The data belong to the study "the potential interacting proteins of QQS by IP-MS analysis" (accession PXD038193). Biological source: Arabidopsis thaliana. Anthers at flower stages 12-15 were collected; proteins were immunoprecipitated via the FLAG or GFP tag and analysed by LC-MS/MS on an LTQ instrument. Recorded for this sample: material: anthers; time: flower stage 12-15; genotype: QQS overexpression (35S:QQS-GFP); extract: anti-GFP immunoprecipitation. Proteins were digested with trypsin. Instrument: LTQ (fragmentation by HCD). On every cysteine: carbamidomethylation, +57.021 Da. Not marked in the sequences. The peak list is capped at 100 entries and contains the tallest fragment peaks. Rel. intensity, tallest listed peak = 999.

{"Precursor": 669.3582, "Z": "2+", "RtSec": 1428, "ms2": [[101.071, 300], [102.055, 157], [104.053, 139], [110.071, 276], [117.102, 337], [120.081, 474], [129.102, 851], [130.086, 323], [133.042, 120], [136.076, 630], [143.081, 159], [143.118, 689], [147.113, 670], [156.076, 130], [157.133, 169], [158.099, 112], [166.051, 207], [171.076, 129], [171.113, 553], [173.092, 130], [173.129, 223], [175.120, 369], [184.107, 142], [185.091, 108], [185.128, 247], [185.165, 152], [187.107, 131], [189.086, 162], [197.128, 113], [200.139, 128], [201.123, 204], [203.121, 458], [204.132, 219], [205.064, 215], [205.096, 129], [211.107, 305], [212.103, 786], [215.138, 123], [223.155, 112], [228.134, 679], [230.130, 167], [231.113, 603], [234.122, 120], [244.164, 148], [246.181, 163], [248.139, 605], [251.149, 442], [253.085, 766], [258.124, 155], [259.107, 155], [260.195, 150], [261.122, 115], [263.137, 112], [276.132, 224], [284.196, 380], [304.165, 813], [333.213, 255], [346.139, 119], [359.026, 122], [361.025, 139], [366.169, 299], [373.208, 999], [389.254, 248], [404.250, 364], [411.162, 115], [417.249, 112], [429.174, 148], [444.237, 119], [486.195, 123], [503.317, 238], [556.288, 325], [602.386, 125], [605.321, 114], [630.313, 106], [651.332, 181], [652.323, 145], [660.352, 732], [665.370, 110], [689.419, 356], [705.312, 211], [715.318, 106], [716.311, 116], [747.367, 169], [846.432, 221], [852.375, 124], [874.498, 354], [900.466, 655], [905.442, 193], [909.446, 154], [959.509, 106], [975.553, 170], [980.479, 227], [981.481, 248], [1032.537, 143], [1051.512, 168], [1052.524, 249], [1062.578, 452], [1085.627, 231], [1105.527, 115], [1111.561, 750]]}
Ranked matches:
  QFSTGQSVVASVK (confidence 99%)
PTMs: none; Chemical formula: C58H96N16O20; Calculated monoisotopic mass: 1336.6987 Da; Bond coverage: 11 of 12; Neutral mass: 1336.702 Da; Residues the ladder does not order: G5-Q6
Fragment matches: a1 at 101.071 | F immonium at 120.081 | y1-H2O at 129.102 | y1-NH3 at 130.086 | y1 at 147.113 | y2 at 246.181 | a2 at 248.139 | b2-H2O at 258.124 | b2-NH3 at 259.107 | b2 at 276.132 | y3 at 333.213 | b3-NH3 at 346.139 | y4 at 404.250 | y5 at 503.317 | y6 at 602.386 | y12^2 at 605.321 | parent-H2O^2 at 660.352 | y7 at 689.419 | y9 at 874.498 | y10 at 975.553 | y11 at 1062.578